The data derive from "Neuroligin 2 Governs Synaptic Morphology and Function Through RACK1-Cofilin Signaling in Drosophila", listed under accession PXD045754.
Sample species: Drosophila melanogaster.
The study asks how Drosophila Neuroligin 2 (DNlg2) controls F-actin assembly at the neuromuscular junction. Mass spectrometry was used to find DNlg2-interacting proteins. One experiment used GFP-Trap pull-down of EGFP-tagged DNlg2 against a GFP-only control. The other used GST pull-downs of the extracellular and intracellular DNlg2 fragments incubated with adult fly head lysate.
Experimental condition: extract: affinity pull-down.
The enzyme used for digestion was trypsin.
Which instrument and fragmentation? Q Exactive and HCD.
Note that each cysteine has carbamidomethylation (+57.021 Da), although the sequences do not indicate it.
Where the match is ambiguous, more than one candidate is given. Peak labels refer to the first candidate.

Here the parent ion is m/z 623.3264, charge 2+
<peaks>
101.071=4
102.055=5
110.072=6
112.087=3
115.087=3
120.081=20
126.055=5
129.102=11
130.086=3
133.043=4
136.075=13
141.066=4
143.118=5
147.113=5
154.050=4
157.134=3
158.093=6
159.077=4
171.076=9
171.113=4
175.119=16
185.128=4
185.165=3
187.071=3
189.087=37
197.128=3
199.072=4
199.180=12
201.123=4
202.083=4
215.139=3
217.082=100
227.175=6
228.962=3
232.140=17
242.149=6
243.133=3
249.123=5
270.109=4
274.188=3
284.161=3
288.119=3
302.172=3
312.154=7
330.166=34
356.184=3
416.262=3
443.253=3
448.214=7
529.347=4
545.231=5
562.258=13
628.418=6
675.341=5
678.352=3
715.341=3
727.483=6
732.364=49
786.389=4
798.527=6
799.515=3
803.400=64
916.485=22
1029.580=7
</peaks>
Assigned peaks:
y1 +R	175.119
y2 +G	232.140
y4 +SE	448.214
y5 +N	562.258
y6 +L	675.341
y7 +G	732.364
y8 +A	803.400
y9 +L	916.485
b2 +SE	217.082
b3 +L	330.166
b4 +L	443.253
y1-NH3	158.093
y5-NH3	545.231
y7-NH3	715.341
b2-H2O	199.072
b3-H2O	312.154
a2	189.087
a3	302.172
GL-CO internal	143.118
LA-CO internal	157.134
EG-CO internal	159.077
GL internal	171.113
LA internal	185.128
EG internal	187.071
LL-CO internal	199.180
NS internal	202.083
EL-CO internal	215.139
LL internal	227.175
LAG internal	242.149
EL internal	243.133
immonium E	102.055
immonium R-NH3	112.087
ID: SELLAGLNSEGR
Reliability: 99%
Modified residues: none; Molecular formula: C51H88N16O20; Calculated mass: 1244.6361 Da; Mass error: +1.7 ppm; Explained intensity: 74%; Bond coverage: 9 of 11; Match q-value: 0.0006; Protein match: Gasp, isoform A (Gasp, Q9VNL0); Location: 233-244; Protein's organism: Drosophila melanogaster; Residues the ladder does not order: S1-E2, S9-E10